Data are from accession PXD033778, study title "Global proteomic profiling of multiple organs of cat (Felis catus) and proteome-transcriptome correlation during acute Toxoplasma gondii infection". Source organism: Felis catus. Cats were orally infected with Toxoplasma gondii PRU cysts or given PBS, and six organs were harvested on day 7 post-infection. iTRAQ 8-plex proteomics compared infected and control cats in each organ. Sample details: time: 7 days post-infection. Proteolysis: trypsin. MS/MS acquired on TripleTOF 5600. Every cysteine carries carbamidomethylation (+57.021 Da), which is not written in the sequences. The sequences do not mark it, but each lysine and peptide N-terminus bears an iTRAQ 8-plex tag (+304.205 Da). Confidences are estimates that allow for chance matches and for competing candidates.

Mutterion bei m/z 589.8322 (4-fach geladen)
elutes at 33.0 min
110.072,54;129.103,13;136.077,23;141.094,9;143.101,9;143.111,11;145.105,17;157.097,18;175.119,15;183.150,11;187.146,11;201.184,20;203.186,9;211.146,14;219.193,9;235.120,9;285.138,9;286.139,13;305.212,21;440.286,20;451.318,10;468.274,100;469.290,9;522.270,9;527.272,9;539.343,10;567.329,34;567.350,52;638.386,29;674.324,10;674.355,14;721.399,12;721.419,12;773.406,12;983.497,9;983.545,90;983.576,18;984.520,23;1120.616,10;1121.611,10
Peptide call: YVATLGVEVHPLVFHTNR 99%
Mods: only the fixed ones
Formula: C102[13C]7H170N29[15N]O28
Calculated monoisotopic mass: 2355.3006 Da
Mass error: -0.4 ppm
Intensity explained: 71%
Backbone bonds with an ion: 9 of 17
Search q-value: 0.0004
Organism: Felis catus
Assigned peaks:
110.072,54 Imm-H;129.103,13 int(GV-CO);136.077,23 Imm-Y;141.094,9 unassigned;143.101,9 unassigned;143.111,11 unassigned;145.105,17 unassigned;157.097,18 int(GV);175.119,15 y1;183.150,11 int(PL-CO);187.146,11 unassigned;201.184,20 unassigned;203.186,9 unassigned;211.146,14 int(PL);219.193,9 unassigned;235.120,9 int(HP);285.138,9 int(FH);286.139,13 int(GVE);305.212,21 cleaved tag;440.286,20 a1;451.318,10 unassigned;468.274,100 b1;469.290,9 unassigned;522.270,9 unassigned;527.272,9 y4;539.343,10 a2;567.329,34 unassigned;567.350,52 b2;638.386,29 b3;674.324,10 y5;674.355,14 unassigned;721.399,12 unassigned;721.419,12 b4-H2O;773.406,12 y6;983.497,9 unassigned;983.545,90 y8;983.576,18 unassigned;984.520,23 unassigned;1120.616,10 y9;1121.611,10 y9 13C